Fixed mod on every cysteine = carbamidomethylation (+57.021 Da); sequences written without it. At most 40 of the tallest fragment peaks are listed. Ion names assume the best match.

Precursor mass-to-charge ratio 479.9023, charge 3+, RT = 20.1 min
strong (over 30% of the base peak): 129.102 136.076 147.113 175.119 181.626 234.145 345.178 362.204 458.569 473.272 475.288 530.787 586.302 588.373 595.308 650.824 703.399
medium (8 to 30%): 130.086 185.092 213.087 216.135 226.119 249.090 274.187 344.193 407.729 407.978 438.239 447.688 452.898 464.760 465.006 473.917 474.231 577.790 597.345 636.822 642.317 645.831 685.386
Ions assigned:
y1	147.113
y2	234.145
y3	362.204
y4	475.288
y5	588.373
y6	703.399
y8^2	473.272
y9^2	530.787
y10^2	595.308
y11^2	645.831
b2	249.090
y1-H2O	129.102
y1-NH3	130.086
y2-H2O	216.135
y3-H2O	344.193
y3-NH3	345.178
y6-H2O	685.386
y8-NH3^2	464.760
y10-H2O^2	586.302
y11-H2O^2	636.822
b2-CH4SO	185.092
precursor-CH4SO^3	458.569
precursor-NH3^3	474.231
Peptide: M[+15.9949]TEDNKDLIQSK
Certainty: near certain, 99%
Formula: C58H100N16O24S
Calculated monoisotopic mass: 1436.6817 Da
Intensity explained: 68%
Bonds covered: 10 of 11
Order not shown by the fragments: N5-K6

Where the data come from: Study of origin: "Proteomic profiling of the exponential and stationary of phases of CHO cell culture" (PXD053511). Material from Cricetulus griseus was analysed. Sample conditions: strain: CHO-K1GS (non-antibody producing); material: cell pellet; medium: CD FortiCHO with 4 mM L-glutamine; treatment: cycloheximide before harvest; dose: 100 µg/ml for 5 min; time: 96 h (exponential phase). Protease: trypsin. Fragment spectra were generated by HCD and measured on Orbitrap Eclipse.